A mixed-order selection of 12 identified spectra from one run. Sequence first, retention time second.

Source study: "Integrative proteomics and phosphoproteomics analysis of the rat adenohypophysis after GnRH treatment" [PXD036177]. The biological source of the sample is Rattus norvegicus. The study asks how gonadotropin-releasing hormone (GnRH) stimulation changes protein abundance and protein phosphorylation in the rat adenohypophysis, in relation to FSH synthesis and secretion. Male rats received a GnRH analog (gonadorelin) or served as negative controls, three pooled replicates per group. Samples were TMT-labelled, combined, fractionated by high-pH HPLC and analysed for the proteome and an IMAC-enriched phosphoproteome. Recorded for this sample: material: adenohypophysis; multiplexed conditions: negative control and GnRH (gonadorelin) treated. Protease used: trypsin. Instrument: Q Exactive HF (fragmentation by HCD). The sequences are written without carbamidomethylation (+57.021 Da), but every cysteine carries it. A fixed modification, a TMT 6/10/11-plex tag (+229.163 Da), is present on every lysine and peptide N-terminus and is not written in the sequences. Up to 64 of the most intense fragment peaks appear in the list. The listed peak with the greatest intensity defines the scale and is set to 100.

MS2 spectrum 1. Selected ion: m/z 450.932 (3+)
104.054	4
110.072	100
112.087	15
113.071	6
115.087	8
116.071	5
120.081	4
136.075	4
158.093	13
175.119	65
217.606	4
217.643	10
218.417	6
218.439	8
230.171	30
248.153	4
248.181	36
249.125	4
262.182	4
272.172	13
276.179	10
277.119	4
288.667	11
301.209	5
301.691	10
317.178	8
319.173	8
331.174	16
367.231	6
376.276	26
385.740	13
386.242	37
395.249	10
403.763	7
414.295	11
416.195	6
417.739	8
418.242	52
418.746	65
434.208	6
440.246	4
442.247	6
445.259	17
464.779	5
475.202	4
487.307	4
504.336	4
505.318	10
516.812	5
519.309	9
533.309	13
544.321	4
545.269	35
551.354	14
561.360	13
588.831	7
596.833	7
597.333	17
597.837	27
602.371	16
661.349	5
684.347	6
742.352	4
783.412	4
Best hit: ALHVRPESGR
Reliability: 99%
Lower-ranked matches: none
Assignments: 110.072 (imm. H) | 112.087 (imm. R-NH3) | 158.093 (y1-NH3+) | 175.119 (y1+) | 230.171 (tag ion) | 276.179 (b3++) | 301.209 (b1+) | 319.173 (y3+) | 395.249 (b5-NH3++) | 403.763 (b5++) | 414.295 (b2+) | 445.259 (precursor-NH3+++) | 516.812 (b7++) | 545.269 (y5+) | 551.354 (b3+) | 588.831 (b9++) | 684.347 (y6-NH3+) | 783.412 (y7-NH3+)
tR = 11.1 min

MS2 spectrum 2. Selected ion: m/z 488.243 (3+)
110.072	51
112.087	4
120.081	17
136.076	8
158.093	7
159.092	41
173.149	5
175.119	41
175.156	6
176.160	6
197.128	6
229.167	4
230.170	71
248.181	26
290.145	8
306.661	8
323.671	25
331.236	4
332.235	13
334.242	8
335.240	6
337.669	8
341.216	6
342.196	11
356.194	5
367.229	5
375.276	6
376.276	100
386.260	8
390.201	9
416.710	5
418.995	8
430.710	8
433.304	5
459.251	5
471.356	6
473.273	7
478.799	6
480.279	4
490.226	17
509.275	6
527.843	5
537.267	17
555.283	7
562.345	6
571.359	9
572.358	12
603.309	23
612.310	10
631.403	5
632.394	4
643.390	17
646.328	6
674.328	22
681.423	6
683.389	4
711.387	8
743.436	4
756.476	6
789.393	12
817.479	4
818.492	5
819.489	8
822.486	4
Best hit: CFHWLAEDR
Reliability: 99%
Lower-ranked matches: none
Assignments: 110.072 (imm. H) | 112.087 (imm. R-NH3) | 120.081 (imm. F) | 158.093 (y1-NH3+) | 159.092 (imm. W) | 175.119 (y1+) | 230.170 (tag ion) | 290.145 (y2+) | 337.669 (b3++) | 390.201 (b1+) | 430.710 (b4++) | 490.226 (y4+) | 509.275 (a2+) | 537.267 (b2+) | 603.309 (y5+) | 646.328 (a3+) | 674.328 (b3+) | 789.393 (y6+)
tR = 35.6 min

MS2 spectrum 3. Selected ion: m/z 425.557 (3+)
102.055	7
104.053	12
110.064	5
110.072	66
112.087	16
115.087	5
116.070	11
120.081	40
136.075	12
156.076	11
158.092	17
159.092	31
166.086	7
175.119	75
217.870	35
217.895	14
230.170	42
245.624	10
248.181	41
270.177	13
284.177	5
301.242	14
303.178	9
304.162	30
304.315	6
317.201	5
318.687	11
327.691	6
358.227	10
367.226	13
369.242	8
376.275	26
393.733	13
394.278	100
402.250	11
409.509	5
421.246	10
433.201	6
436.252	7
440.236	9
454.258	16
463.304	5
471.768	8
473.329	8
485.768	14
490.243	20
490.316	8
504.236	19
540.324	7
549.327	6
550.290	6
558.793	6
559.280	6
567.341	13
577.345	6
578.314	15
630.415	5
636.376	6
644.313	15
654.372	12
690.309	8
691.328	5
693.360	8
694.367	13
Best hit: HSISMPAM[Oxidation]R
Reliability: 95%
Lower-ranked matches: none
Assignments: 104.053 (imm. M) | 110.072 (imm. H) | 112.087 (imm. R-NH3) | 158.092 (y1-NH3+) | 175.119 (y1+) | 230.170 (tag ion) | 245.624 (y4++) | 284.177 (b3++) | 318.687 (b4-H2O++) | 327.691 (b4++) | 367.226 (b1+) | 436.252 (b2-H2O+) | 454.258 (b2+) | 490.243 (y4+) | 549.327 (b3-H2O+) | 567.341 (b3+) | 644.313 (y6-CH4SO+) | 654.372 (b4+) | 690.309 (y6-H2O+)
tR = 16.2 min

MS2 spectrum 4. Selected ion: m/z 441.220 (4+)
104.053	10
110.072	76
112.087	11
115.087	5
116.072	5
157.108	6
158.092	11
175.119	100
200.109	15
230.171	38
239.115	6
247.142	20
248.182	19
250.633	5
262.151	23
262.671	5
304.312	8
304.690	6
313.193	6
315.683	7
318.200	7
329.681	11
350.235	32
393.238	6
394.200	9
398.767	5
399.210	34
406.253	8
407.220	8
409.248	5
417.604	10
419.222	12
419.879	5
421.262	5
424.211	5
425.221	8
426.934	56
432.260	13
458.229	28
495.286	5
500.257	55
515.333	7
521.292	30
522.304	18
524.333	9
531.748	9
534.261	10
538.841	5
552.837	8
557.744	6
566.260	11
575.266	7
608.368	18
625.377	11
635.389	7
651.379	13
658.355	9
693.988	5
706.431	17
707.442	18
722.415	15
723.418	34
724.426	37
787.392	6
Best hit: YQHEQM[Oxidation]SITHSR
Reliability: 99%
Lower-ranked matches: none
Assignments: 104.053 (imm. M) | 110.072 (imm. H) | 112.087 (imm. R-NH3) | 157.108 (y1-H2O+) | 158.092 (y1-NH3+) | 175.119 (y1+) | 200.109 (y3++) | 230.171 (tag ion) | 239.115 (internal-TH) | 250.633 (y4++) | 262.151 (y2+) | 329.681 (b3++) | 393.238 (b1+) | 394.200 (b4++) | 399.210 (y3+) | 424.211 (y7++) | 425.221 (precursor-CH4SO++++) | 458.229 (b5++) | 500.257 (y4+) | 521.292 (b2+) | 531.748 (b6++) | 566.260 (b7-H2O++) | 575.266 (b7++) | 658.355 (b3+) | 787.392 (b4+)
tR = 9.0 min

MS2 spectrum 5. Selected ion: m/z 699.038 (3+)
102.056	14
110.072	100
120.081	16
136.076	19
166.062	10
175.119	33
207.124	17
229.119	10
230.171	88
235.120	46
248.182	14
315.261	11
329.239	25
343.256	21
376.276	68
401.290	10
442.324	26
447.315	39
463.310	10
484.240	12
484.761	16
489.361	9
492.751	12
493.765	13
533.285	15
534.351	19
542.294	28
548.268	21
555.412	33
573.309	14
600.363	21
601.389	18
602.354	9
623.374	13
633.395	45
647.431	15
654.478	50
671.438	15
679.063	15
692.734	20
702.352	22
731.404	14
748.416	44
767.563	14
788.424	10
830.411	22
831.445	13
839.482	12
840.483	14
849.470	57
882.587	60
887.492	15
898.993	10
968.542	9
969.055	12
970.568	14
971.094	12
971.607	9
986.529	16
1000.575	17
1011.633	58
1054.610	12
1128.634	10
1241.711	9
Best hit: EVDEQHQLVQWLWR
Reliability: 95%
Lower-ranked matches: none
Assignments: 102.056 (imm. E) | 110.072 (imm. H) | 175.119 (y1+) | 230.171 (tag ion) | 484.240 (b6++) | 548.268 (b7++) | 573.309 (b3+) | 702.352 (b4+) | 788.424 (y5+) | 830.411 (b5+) | 887.492 (y6+) | 1000.575 (y7+) | 1128.634 (y8+)
Further peaks fit a co-eluting peptide: VLLVIDEPHTDWAK/3 at m/z 698.74, with 376.276 (y1+) | 442.324 (b2+) | 447.315 (y2+) | 555.412 (b3+) | 633.395 (y3+) | 654.478 (b4+) | 748.416 (y4+) | 767.563 (b5+) | 849.470 (y5+) | 882.587 (b6+) | 986.529 (y6+) | 1011.633 (b7+)
tR = 47.7 min

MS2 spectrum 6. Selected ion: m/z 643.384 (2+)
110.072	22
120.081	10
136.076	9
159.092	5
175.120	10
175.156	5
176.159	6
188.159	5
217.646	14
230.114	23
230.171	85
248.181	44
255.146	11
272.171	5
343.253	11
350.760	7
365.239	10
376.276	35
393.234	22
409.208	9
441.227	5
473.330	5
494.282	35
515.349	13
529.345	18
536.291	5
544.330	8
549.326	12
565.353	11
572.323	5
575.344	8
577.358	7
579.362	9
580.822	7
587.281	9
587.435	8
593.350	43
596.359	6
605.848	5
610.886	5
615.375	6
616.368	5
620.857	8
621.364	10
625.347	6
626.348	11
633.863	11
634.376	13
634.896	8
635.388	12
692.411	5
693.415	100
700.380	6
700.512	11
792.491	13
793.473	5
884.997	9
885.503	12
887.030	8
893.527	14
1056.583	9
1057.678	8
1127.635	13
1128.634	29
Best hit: YTVPGYK
Reliability: 98%
Lower-ranked matches: none
Assignments: 136.076 (imm. Y) | 230.171 (tag ion) | 365.239 (a1+) | 376.276 (y1+) | 393.234 (b1+) | 494.282 (b2+) | 565.353 (a3+) | 575.344 (b3-H2O+) | 593.350 (b3+) | 596.359 (y3+) | 634.376 (precursor-H2O++) | 693.415 (y4+) | 893.527 (y6+)
tR = 32.1 min

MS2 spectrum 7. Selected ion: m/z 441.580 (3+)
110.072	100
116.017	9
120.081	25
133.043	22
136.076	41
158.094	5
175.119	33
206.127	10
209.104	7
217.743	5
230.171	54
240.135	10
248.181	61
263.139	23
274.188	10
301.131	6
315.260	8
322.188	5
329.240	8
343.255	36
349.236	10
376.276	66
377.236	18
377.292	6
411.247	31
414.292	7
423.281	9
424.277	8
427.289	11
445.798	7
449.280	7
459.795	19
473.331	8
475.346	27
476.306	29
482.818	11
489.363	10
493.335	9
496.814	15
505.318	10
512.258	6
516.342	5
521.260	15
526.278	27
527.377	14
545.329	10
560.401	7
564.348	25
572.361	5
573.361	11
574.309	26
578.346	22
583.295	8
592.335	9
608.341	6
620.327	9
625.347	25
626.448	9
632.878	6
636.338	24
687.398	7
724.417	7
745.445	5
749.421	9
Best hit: FVCLYHVR
Reliability: 99%
Lower-ranked matches: none
Assignments: 110.072 (imm. H) | 120.081 (imm. F) | 133.043 (imm. C(cam)) | 136.076 (imm. Y) | 158.094 (y1-NH3+) | 175.119 (y1+) | 206.127 (y3++) | 230.171 (tag ion) | 274.188 (y2+) | 377.236 (b1+) | 411.247 (y3+) | 476.306 (b2+) | 574.309 (y4+) | 608.341 (a3+) | 636.338 (b3+) | 687.398 (y5+) | 749.421 (b4+)
Further peaks fit a co-eluting peptide: ALIVLAHAER/3 at m/z 441.28, with 414.292 (b2+) | 512.258 (y4+) | 527.377 (b3+) | 583.295 (y5+) | 626.448 (b4+)
tR = 36.4 min

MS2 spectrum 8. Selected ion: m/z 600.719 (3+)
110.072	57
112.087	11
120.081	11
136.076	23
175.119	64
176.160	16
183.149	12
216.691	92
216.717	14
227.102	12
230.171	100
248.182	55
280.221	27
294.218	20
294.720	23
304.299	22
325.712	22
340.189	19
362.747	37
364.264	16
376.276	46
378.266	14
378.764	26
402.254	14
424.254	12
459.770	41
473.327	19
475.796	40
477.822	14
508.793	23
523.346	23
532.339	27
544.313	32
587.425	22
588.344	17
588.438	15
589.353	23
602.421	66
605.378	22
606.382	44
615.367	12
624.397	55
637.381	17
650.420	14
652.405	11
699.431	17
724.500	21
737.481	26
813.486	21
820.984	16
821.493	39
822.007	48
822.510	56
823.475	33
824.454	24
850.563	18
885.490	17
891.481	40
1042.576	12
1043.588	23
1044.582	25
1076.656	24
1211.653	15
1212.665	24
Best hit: KHPELITFK
Reliability: 99%
Lower-ranked matches: none
Assignments: 110.072 (imm. H) | 120.081 (imm. F) | 230.171 (tag ion) | 294.218 (b1++) | 340.189 (internal-PEL) | 362.747 (b2++) | 376.276 (y1+) | 475.796 (b4++) | 523.346 (y2+) | 532.339 (b5++) | 587.425 (b1+) | 606.382 (y3-H2O+) | 624.397 (y3+) | 737.481 (y4+) | 850.563 (y5+) | 1076.656 (y7+)
tR = 33.5 min

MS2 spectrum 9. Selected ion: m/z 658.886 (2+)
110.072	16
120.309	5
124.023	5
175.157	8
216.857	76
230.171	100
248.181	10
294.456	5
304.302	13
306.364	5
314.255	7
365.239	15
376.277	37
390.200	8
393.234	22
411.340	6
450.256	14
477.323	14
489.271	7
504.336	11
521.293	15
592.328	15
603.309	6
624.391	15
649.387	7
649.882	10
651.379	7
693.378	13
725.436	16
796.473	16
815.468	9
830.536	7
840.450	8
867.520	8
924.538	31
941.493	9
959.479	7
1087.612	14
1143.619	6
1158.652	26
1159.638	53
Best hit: YGAATFTK
Reliability: 99%
Lower-ranked matches: none
Assignments: 230.171 (tag ion) | 365.239 (a1+) | 376.277 (y1+) | 393.234 (b1+) | 450.256 (b2+) | 477.323 (y2+) | 521.293 (b3+) | 592.328 (b4+) | 624.391 (y3+) | 649.882 (precursor-H2O++) | 693.378 (b5+) | 725.436 (y4+) | 796.473 (y5+) | 840.450 (b6+) | 867.520 (y6+) | 924.538 (y7+) | 941.493 (b7+)
tR = 31.7 min

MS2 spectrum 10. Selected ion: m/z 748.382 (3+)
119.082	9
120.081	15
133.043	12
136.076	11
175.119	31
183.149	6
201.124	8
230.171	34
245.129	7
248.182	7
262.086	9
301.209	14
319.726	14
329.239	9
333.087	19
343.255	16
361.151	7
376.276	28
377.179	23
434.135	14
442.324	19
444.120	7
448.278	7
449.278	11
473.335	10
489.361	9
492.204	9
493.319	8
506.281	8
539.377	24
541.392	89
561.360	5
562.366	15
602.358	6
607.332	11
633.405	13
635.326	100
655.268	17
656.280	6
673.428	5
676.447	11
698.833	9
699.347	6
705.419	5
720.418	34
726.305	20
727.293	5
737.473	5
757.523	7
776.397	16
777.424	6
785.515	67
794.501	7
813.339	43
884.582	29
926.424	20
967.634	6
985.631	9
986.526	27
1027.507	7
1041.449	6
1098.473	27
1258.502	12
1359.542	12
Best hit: VIVPFVTCGDLSAYDSDR
Reliability: 99%
Lower-ranked matches: none
Assignments: 120.081 (imm. F) | 133.043 (imm. C(cam)) | 136.076 (imm. Y) | 175.119 (y1+) | 201.124 (internal-VT) | 230.171 (tag ion) | 245.129 (internal-PF) | 262.086 (internal-TC) | 329.239 (b1+) | 333.087 (internal-CGD) | 377.179 (y3+) | 434.135 (internal-TCGD) | 442.324 (b2+) | 492.204 (y4+) | 541.392 (b3+) | 655.268 (y5+) | 726.305 (y6+) | 757.523 (a5+) | 785.515 (b5+) | 813.339 (y7+) | 884.582 (b6+) | 926.424 (y8+) | 985.631 (b7+) | 1041.449 (y9+) | 1098.473 (y10+) | 1258.502 (y11+) | 1359.542 (y12+)
tR = 49.9 min

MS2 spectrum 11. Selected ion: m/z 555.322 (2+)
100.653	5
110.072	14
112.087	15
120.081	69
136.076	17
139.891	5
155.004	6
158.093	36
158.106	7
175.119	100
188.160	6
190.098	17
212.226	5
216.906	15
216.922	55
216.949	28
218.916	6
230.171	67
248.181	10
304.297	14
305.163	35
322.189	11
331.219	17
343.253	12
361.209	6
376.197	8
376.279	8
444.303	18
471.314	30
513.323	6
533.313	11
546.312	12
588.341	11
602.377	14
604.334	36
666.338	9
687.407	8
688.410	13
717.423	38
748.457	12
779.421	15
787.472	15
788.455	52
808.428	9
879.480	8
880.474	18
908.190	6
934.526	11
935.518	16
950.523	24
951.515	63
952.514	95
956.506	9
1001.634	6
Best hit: TICLAFR
Reliability: 99%
Lower-ranked matches: none
Assignments: 112.087 (imm. R-NH3) | 120.081 (imm. F) | 158.093 (y1-NH3+) | 175.119 (y1+) | 230.171 (tag ion) | 305.163 (y2-NH3+) | 322.189 (y2+) | 331.219 (b1+) | 376.197 (y3-NH3+) | 444.303 (b2+) | 546.312 (precursor-H2O++) | 604.334 (b3+) | 666.338 (y5+) | 717.423 (b4+) | 779.421 (y6+) | 788.455 (b5+) | 935.518 (b6+)
tR = 41.7 min

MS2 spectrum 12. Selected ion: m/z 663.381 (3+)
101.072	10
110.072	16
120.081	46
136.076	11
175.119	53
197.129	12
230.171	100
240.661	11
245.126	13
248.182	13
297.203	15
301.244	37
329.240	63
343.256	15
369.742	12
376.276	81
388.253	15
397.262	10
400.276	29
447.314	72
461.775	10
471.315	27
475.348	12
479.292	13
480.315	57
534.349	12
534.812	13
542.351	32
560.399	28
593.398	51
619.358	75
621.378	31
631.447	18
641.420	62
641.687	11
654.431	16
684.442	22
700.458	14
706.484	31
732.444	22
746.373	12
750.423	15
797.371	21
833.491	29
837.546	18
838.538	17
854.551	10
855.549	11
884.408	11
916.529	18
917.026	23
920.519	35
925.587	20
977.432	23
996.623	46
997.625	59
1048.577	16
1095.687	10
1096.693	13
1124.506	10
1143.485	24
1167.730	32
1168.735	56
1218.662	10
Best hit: IHLISM[Oxidation]QSTIPYALR
Reliability: 99%
Lower-ranked matches: none
Assignments: 101.072 (imm. Q) | 110.072 (imm. H) | 136.076 (imm. Y) | 175.119 (y1+) | 230.171 (tag ion) | 240.661 (b2++) | 297.203 (b3++) | 343.256 (b1+) | 388.253 (b5-H2O++) | 397.262 (b5++) | 461.775 (b6-H2O++) | 480.315 (b2+) | 534.812 (b7++) | 593.398 (b3+) | 619.358 (y5+) | 706.484 (b4+) | 732.444 (y6+) | 833.491 (y7+) | 920.519 (y8+) | 1048.577 (y9+)
Further peaks fit a co-eluting peptide: MTDGYSGSDLTALAK/3 at m/z 663.35, with 376.276 (y1+) | 447.314 (y2+) | 560.399 (y3+) | 797.371 (b5+) | 884.408 (b6+) | 1143.485 (b9+)
tR = 44.0 min